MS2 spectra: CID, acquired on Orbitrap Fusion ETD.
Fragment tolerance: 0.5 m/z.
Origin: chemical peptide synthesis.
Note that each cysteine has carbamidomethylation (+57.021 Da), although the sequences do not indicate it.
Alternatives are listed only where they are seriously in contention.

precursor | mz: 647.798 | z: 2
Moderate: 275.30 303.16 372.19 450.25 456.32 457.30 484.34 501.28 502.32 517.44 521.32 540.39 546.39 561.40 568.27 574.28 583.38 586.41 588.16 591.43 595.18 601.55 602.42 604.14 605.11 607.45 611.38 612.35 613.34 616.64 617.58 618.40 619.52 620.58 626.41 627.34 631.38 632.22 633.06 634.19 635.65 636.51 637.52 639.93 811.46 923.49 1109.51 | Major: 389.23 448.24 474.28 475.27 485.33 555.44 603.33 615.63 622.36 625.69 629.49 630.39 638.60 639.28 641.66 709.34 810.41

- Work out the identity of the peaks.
  450.25: y3 | 521.32: y4 | 622.36: y5 | 709.34: y6 | 810.41: y7 | 923.49: y8 | 1109.51: y9 | 555.44: y9++ | 619.52: y10++ | 372.19: b3 | 485.33: b4 | 586.41: b5 | 568.27: b5-H2O | 638.60: prec-H2O++ | 811.46: y7 13C

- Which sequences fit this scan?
  GQWLTSTACDR
Probability correct: 99%

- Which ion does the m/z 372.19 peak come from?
  Assignment for m/z 372.19: b3, i.e. the first 3 residues (GQW), charge 1+.